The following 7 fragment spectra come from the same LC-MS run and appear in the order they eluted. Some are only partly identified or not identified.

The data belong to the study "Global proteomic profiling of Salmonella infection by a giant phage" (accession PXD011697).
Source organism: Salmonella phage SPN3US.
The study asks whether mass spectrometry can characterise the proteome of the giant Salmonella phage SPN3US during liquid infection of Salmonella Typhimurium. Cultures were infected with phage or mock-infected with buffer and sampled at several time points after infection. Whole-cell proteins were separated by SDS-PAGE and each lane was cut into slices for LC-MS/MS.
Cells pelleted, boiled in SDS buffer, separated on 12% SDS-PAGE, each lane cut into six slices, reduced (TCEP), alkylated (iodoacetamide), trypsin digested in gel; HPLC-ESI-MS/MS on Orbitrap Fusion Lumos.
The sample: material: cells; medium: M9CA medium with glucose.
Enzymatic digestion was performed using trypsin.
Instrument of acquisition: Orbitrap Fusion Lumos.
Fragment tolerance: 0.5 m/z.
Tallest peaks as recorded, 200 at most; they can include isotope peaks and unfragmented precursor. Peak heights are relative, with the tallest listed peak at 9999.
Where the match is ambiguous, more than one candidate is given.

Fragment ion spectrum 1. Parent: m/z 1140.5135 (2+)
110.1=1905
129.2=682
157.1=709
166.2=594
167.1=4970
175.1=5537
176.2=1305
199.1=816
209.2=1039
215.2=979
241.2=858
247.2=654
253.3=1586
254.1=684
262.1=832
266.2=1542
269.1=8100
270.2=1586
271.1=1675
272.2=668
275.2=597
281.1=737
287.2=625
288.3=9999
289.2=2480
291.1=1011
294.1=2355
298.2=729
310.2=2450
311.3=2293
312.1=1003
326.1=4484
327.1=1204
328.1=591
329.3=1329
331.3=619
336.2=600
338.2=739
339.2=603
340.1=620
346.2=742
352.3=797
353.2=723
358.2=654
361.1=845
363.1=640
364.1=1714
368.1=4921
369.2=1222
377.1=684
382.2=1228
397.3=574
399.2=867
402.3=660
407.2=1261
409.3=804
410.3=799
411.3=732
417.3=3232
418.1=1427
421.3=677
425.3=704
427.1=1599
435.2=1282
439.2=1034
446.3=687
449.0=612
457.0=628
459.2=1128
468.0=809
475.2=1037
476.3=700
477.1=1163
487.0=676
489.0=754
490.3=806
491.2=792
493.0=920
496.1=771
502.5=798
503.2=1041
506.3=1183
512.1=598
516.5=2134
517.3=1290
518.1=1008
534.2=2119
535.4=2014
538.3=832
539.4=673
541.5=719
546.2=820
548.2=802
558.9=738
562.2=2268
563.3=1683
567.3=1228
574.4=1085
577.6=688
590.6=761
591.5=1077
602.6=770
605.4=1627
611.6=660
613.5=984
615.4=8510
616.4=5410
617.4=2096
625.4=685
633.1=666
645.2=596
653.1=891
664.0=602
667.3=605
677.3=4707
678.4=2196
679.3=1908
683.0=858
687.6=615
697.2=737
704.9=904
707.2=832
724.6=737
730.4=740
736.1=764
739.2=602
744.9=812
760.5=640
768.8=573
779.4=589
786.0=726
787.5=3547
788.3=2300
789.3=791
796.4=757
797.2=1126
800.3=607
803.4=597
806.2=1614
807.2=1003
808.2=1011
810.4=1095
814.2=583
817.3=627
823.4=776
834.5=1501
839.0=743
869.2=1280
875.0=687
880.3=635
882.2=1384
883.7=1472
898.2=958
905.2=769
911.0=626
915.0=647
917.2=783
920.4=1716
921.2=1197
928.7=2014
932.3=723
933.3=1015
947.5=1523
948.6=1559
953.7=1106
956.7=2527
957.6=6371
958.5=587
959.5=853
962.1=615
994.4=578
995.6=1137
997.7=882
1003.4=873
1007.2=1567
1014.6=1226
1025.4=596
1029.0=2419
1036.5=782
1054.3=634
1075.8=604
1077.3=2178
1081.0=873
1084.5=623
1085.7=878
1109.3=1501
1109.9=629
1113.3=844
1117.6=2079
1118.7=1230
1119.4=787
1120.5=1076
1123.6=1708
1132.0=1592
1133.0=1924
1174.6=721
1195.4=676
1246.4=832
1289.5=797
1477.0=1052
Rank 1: MHVH(cam)DENNEC(cam)GIGDVVEIR
Estimated probability: 65%
Next best: MH(cam)VHDENNEC(cam)GIGDVVEIR (10%)
Peak identities (best match): 175.1 = y1 +R, 288.3 = y2 +I, 417.3 = y3 +E, 516.5 = y4 +V, 615.4 = y5 +V, 730.4 = y6 +D, 787.5 = y7 +G, 957.6 = y9 +GI, 1117.6 = y10 +C(cam), 269.1 = b2 +MH, 368.1 = b3 +V, 562.2 = b4 +H(cam), 677.3 = b5 +D, 806.2 = b6 +E, 920.4 = b7 +N, 157.1 = y1-H2O, 241.2 = a2, 340.1 = a3, 534.2 = a4, 110.1 = imm. H, 369.2 = b3 13C, 678.4 = b5 13C, 807.2 = b6 13C, 921.2 = b7 13C, 958.5 = y9 13C, 1118.7 = y10 13C

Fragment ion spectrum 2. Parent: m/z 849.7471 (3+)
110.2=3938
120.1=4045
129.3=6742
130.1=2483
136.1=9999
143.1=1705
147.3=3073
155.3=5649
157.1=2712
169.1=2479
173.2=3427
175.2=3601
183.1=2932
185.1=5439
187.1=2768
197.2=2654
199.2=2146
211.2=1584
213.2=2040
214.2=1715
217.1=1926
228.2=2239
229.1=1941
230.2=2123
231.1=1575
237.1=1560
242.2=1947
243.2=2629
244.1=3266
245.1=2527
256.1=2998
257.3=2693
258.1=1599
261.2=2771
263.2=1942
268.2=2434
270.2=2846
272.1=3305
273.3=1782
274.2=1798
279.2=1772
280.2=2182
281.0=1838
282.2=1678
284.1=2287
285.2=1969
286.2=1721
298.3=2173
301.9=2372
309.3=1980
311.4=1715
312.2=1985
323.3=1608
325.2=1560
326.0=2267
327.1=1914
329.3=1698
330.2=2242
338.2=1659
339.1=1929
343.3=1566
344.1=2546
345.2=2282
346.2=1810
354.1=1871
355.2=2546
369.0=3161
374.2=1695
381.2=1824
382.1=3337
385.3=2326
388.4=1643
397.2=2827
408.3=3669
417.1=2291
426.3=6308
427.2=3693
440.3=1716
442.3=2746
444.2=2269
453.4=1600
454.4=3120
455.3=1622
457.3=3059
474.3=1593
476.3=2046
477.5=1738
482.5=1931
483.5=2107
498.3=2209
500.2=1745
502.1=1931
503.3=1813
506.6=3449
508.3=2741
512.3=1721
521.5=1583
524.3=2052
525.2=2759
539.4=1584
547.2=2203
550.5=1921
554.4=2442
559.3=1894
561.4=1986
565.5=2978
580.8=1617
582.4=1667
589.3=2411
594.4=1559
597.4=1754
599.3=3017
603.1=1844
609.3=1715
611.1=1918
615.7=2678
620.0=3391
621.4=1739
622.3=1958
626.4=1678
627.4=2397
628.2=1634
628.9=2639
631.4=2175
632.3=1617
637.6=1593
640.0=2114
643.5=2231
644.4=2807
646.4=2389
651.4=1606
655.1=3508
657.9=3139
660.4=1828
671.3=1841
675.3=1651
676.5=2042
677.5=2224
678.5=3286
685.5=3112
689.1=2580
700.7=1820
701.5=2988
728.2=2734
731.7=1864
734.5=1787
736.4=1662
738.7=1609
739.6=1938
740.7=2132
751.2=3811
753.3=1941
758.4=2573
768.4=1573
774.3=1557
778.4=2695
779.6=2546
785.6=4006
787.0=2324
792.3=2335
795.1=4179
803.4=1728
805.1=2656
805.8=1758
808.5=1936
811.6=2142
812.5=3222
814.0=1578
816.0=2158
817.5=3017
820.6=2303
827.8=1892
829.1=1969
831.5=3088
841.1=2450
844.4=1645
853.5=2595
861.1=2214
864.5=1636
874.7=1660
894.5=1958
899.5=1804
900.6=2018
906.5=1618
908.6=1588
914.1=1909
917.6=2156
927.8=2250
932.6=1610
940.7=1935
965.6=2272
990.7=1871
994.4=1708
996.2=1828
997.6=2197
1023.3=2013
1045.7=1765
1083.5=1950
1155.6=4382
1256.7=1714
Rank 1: (+26)-LKETTNNGQEDYYTITELFNK
Estimated probability: 85%
Peak identities: 147.3 = y1 +K, 261.2 = y2 +N, 408.3 = y3 +F, 521.5 = y4 +L, 751.2 = y6 +TE, 864.5 = y7 +I, 965.6 = y8 +T, 646.4 = y10 2+ +YY, 768.4 = y12 2+ +ED, 861.1 = y14 2+ +GQ, 268.2 = b2 +(+26)-LK, 397.2 = b3 +E, 498.3 = b4 +T, 599.3 = b5 +T, 1256.7 = b11, 628.9 = b11 2+, 120.1 = imm. F, 136.1 = imm. Y

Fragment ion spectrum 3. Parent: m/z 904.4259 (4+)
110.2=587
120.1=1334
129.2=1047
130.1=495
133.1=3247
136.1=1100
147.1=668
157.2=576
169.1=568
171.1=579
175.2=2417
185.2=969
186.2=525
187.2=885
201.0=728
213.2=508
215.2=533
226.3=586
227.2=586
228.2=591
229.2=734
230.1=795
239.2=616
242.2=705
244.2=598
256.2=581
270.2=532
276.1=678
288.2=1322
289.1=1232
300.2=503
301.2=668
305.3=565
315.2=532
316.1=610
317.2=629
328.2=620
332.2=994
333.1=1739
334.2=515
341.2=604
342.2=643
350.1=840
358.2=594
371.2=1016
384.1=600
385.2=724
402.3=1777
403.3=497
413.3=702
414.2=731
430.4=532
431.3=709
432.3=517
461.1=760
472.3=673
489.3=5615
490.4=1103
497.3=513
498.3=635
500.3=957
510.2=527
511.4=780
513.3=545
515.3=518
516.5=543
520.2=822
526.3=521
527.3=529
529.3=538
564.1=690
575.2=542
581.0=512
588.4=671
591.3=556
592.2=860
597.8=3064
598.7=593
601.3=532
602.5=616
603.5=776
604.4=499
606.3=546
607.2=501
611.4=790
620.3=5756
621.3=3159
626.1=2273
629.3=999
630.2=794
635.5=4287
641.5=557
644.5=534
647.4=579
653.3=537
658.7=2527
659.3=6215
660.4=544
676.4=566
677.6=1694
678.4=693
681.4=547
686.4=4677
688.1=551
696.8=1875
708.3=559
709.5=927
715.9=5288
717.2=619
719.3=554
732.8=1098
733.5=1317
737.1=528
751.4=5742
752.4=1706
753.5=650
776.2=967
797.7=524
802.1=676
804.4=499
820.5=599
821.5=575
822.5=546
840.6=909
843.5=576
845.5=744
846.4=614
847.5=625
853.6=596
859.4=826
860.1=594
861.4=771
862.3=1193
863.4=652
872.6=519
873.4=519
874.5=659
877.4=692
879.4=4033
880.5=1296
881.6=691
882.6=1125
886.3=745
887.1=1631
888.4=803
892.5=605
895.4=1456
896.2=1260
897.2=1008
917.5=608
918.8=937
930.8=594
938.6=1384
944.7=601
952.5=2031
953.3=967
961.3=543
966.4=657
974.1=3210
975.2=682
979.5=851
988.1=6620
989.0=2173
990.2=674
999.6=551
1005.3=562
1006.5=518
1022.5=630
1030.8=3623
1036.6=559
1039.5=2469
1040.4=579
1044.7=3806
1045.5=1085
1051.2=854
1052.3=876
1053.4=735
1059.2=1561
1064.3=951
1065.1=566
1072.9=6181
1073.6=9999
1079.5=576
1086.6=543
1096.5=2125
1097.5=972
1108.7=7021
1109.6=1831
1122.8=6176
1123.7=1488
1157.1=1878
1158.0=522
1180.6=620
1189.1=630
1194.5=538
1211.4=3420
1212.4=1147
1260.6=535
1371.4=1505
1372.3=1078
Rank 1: VRDEFETFFHRPQTLALGVC(cam)N(deam)GC(cam)QMMSNLR
Estimated probability: 98%
Chemical formula: C154H240N46O47S4
Peak identities: 175.2 = y1 +R, 288.2 = y2 +L, 402.3 = y3 +N, 489.3 = y4 +S, 620.3 = y5 +M, 751.4 = y6 +M, 879.4 = y7 +Q, 1039.5 = y8 +C(cam), 520.2 = y8 2+, 1096.5 = y9 +G, 1211.4 = y10 +N(deam), 686.4 = y11 2+ +C(cam), 256.2 = b2 +VR, 371.2 = b3 +D, 500.3 = b4 +E, 776.2 = b6 +FE, 877.4 = b7 +T, 732.8 = b11 2+, 952.5 = b15 2+, 635.5 = b15 3+, 988.1 = b16 2+ +A, 659.3 = b16 3+, 1044.7 = b17 2+ +L, 1072.9 = b18 2+ +G, 715.9 = b18 3+, 1122.8 = b19 2+ +V, 861.4 = y7-H2O, 629.3 = b5-H2O, 228.2 = a2, 859.4 = b7-H2O or b22 3+, 120.1 = imm. F, 403.3 = y3 13C, 490.4 = y4 13C, 752.4 = y6 13C, 880.5 = y7 13C, 1040.4 = y8 13C, 1097.5 = y9 13C, 1212.4 = y10 13C

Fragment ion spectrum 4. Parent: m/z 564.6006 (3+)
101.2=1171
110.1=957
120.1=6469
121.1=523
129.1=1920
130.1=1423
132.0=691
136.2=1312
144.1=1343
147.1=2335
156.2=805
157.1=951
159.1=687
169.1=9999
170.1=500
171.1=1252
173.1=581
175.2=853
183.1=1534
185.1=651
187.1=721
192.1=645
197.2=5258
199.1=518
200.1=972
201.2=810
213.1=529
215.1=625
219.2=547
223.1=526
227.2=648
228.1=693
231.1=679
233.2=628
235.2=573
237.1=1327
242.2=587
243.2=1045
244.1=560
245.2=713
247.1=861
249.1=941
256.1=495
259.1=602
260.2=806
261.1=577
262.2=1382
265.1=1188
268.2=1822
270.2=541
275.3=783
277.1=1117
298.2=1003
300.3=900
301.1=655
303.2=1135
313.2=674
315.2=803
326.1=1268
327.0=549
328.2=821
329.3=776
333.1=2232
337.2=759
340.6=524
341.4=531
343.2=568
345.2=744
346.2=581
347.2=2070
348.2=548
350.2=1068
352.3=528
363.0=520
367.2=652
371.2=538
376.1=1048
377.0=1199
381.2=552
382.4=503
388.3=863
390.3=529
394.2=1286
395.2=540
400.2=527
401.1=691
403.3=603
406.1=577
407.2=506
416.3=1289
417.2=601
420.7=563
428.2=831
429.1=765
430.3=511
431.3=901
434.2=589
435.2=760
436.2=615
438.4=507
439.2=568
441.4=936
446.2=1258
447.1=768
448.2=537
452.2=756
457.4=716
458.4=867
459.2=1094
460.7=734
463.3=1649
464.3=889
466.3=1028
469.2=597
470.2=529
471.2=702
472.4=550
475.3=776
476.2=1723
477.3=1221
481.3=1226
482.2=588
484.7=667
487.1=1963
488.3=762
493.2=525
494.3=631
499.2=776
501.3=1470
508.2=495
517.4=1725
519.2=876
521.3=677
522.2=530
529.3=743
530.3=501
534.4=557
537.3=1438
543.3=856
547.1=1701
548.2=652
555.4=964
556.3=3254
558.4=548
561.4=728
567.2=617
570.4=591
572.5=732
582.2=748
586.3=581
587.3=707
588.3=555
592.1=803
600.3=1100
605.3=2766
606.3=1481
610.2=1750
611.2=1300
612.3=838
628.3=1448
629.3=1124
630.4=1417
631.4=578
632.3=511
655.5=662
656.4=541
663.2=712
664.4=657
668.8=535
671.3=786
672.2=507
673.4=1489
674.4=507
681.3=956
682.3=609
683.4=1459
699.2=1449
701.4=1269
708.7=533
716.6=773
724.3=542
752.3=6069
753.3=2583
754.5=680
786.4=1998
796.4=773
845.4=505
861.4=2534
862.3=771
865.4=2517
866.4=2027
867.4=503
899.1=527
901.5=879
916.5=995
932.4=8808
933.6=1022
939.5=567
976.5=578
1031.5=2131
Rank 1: M(diox)TESFAQLFEESLK
Estimated probability: 90%
Chemical formula: C74H114N16O27S
Peak identities: 147.1 = y1 +K, 260.2 = y2 +L, 347.2 = y3 +S, 476.2 = y4 +E, 605.3 = y5 +E, 752.3 = y6 +F, 865.4 = y7 +L, 265.1 = b2 +M(diox)T, 699.2 = b6, 673.4 = b11 2+, 243.2 = y2-NH3, 459.2 = y4-NH3, 376.1 = b3-H2O, 610.2 = b5-H2O, 120.1 = imm. F, 753.3 = y6 13C

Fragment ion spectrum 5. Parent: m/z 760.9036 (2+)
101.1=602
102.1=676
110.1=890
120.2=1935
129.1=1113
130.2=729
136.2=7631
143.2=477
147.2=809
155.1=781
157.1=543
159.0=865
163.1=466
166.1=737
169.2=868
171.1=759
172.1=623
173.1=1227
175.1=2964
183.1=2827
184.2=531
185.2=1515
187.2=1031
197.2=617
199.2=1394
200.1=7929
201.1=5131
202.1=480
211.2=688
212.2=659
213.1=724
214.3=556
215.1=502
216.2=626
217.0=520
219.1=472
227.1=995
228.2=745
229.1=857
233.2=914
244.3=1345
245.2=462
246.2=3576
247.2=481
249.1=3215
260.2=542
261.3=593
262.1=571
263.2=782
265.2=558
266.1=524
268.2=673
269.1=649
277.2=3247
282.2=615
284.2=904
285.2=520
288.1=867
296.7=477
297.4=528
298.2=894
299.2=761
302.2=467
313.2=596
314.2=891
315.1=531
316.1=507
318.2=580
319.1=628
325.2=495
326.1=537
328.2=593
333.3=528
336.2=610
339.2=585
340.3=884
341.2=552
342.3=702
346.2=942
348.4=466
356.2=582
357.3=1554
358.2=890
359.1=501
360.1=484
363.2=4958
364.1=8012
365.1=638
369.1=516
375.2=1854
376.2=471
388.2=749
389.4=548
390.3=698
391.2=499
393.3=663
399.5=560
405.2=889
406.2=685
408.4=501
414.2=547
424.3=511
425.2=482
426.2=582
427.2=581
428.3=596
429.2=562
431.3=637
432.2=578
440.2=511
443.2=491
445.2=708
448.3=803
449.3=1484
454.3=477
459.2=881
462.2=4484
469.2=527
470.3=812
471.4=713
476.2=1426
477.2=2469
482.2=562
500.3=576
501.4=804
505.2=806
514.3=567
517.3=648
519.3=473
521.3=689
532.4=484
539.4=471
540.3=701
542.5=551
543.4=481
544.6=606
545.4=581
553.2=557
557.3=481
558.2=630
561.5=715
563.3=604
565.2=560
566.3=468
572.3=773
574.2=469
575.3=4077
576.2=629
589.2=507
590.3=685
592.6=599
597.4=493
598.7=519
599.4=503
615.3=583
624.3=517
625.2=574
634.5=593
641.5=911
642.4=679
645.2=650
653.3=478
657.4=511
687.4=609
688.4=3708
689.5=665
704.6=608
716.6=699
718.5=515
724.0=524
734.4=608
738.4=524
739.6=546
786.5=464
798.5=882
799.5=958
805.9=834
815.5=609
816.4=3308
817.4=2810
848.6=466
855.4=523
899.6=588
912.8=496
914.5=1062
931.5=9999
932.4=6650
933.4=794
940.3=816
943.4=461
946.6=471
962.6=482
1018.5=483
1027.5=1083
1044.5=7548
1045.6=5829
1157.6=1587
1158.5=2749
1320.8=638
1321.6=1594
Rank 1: AQ(deam)YLIDQLLSEAR
Estimated probability: 55%
Next best: AQYLIDQ(deam)LLSEAR (30%)
Peak identities (best match): 175.1 = y1 +R, 246.2 = y2 +A, 375.2 = y3 +E, 462.2 = y4 +S, 575.3 = y5 +L, 688.4 = y6 +L, 816.4 = y7 +Q, 931.5 = y8 +D, 1044.5 = y9 +I, 1157.6 = y10 +L, 1320.8 = y11 +Y, 364.1 = b3 +AQ(deam)Y, 477.2 = b4 +L, 590.3 = b5 +I, 157.1 = y1-H2O, 229.1 = y2-NH3, 357.3 = y3-H2O, 445.2 = y4-NH3, 557.3 = y5-H2O, 558.2 = y5-NH3, 799.5 = y7-NH3, 914.5 = y8-NH3, 183.1 = b2-H2O, 346.2 = b3-H2O, 459.2 = b4-H2O, 572.3 = b5-H2O, 173.1 = a2, 336.2 = a3, 449.3 = a4, 136.2 = imm. Y, 365.1 = b3 13C, 376.2 = y3 13C, 576.2 = y5 13C, 689.5 = y6 13C, 932.4 = y8 13C, 1045.6 = y9 13C

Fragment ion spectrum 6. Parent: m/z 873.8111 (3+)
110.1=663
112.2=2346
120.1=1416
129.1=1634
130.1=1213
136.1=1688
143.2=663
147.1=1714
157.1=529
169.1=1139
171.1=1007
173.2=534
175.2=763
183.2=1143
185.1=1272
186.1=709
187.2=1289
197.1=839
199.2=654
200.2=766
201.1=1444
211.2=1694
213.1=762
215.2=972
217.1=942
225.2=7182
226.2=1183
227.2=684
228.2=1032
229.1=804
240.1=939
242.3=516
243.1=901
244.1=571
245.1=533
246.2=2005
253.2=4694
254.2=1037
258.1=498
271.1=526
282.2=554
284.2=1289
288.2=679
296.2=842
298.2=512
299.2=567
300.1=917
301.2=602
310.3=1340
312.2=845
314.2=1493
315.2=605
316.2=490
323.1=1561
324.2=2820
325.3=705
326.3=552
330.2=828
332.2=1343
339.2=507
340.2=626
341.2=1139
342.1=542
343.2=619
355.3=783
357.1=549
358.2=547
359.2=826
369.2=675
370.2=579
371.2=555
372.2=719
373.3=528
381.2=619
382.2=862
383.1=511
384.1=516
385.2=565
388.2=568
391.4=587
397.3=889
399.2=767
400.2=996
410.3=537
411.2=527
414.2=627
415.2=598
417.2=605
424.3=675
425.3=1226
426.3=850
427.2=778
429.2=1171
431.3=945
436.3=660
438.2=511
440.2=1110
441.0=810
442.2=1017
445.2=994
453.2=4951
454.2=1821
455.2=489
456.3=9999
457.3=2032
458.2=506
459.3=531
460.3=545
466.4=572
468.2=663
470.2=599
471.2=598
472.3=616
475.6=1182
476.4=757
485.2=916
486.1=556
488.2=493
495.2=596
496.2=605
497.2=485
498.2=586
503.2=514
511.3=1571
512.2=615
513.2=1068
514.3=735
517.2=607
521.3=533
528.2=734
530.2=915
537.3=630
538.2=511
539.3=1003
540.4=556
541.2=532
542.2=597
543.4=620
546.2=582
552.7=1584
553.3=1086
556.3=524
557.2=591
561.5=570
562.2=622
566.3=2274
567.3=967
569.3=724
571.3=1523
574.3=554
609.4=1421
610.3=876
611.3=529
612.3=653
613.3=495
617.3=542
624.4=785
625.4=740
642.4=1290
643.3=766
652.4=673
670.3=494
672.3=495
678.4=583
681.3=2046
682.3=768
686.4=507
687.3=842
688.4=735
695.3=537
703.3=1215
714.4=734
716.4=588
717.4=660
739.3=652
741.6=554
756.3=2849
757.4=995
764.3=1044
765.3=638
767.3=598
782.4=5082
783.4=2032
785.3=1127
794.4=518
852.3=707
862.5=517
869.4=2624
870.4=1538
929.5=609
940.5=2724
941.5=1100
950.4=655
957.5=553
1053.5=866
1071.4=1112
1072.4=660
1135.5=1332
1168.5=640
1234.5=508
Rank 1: (+26)-LIAELDTPAATLSEDLALNADPLVK
Estimated probability: 90%
Peak identities: 147.1 = y1 +K, 246.2 = y2 +V, 359.2 = y3 +L, 456.3 = y4 +P, 571.3 = y5 +D, 642.4 = y6 +A, 756.3 = y7 +N, 869.4 = y8 +L, 940.5 = y9 +A, 1053.5 = y10 +L, 1168.5 = y11 +D, 253.2 = b2 +(+26)-LI, 324.2 = b3 +A, 453.2 = b4 +E, 566.3 = b5 +L, 681.3 = b6 +D, 782.4 = b7 +T, 950.4 = b9 +PA, 553.3 = y5-H2O, 764.3 = b7-H2O, 609.4 = b12-H2O 2+, 225.2 = a2, 296.2 = a3, 425.3 = a4, 341.2 = y3-H2O or b6 2+, 454.2 = b4 13C, 457.3 = y4 13C, 567.3 = b5 13C, 682.3 = b6 13C, 757.4 = y7 13C, 765.3 = b7-H2O 13C, 783.4 = b7 13C, 870.4 = y8 13C, 941.5 = y9 13C

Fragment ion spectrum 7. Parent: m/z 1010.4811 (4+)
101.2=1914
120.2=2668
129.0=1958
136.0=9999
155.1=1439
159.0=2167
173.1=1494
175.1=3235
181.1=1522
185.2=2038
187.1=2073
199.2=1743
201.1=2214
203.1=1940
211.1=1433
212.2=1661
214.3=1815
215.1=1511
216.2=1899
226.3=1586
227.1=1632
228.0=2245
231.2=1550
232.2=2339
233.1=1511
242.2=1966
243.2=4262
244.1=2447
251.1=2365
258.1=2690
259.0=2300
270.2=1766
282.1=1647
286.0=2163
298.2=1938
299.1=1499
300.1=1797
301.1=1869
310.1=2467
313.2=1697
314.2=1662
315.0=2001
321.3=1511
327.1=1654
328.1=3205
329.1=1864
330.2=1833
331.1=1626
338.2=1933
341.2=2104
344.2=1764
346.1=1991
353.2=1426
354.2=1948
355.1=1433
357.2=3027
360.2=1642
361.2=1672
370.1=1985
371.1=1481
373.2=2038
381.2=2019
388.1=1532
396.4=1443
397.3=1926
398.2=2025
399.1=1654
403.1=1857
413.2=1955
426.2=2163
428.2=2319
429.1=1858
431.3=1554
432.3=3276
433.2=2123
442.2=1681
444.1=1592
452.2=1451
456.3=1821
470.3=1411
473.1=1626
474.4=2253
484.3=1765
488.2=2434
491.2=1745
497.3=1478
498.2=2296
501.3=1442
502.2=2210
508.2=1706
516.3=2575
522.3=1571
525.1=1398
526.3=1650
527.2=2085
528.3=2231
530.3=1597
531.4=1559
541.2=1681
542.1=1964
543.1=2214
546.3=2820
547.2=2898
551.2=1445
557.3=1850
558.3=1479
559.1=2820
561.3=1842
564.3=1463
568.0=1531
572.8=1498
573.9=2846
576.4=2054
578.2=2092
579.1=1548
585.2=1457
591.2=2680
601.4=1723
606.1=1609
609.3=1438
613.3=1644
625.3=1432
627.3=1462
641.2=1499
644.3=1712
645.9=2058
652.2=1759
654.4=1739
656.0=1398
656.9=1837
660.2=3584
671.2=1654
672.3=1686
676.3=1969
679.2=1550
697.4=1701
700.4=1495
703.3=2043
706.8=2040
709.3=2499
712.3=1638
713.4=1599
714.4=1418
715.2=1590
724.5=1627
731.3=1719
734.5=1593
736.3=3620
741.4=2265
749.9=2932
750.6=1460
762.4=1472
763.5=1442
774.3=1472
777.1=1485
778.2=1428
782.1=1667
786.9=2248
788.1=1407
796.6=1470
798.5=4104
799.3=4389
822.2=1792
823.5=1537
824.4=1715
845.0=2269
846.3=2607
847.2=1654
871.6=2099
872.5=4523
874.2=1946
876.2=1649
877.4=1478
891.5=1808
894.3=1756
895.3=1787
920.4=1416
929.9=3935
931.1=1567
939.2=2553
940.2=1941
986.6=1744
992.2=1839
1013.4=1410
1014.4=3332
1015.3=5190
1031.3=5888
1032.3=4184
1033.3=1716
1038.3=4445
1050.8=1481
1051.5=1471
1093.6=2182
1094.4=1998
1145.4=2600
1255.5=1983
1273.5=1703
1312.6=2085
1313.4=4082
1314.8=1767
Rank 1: APMMQTADGQIEESYSISAGLDFPSVGPQHAYLNSIGR as its M+1 isotope
Estimated probability: 40%
Next best: APMMQTADGQ(deam)IEESYSISAGLDFPSVGPQHAYLNSIGR (15%); APMMQTADGQIEESYSISAGLDFPSVGPQ(deam)HAYLNSIGR (10%); APMMQTADGQIEESYSISAGLDFPSVGPQHAYLN(deam)SIGR (5%)
Peak identities (best match): 175.1 = y1 +R, 432.3 = y4 +SIG, 546.3 = y5 +N, 1312.6 = y12, 798.5 = y15 2+ +PSV, 1014.4 = y19 2+, 1093.6 = y21 2+ +SA, 300.1 = b3 +APM, 559.1 = b5 +MQ, 660.2 = b6 +T, 731.3 = b7 +A, 846.3 = b8 +D, 1031.3 = b10 +GQ, 1273.5 = b12 +IE, 328.1 = y3-NH3, 528.3 = y5-H2O, 541.2 = b5-H2O, 1255.5 = y11 or b12-H2O, 136.0 = imm. Y, 847.2 = b8 13C, 1032.3 = b10 13C